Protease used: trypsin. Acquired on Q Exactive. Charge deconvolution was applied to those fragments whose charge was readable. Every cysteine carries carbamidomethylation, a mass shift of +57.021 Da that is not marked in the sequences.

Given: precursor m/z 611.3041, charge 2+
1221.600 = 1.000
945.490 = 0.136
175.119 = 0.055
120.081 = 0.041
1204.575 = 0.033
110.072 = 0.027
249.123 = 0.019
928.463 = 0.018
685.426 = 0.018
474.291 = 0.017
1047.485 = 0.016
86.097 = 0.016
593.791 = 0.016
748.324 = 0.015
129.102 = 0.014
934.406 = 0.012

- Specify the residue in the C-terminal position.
  Arginine, R.

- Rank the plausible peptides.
  FEGREEWLR (very strong, 99%)

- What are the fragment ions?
  parent at 1221.60, y7 at 945.49, y1 at 175.12, imm. F at 120.08, a2 at 249.12, y7-NH3 at 928.46, b8 at 1047.49, imm. L/I at 86.10, b6 at 748.32, b7 at 934.41